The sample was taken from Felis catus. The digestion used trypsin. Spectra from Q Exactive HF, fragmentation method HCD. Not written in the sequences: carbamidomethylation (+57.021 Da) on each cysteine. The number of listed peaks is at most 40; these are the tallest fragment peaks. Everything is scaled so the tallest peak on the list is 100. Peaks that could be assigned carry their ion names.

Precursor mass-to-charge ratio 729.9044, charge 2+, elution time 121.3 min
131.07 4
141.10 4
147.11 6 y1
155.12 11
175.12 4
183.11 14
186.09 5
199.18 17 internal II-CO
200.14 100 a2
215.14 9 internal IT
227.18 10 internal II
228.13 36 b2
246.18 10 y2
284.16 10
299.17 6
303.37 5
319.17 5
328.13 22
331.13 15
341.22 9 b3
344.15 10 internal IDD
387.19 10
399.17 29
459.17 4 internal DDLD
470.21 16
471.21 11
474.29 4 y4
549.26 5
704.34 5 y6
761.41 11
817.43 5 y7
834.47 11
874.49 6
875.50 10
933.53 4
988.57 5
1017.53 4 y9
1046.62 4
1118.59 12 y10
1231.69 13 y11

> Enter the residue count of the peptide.
Number of residues: 13.

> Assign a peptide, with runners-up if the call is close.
{"NIITSIIDDLDVK": 0.99}

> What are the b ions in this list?
b2 and b3.

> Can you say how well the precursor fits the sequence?
theoretical_mz=729.9061; error=-2.4 ppm.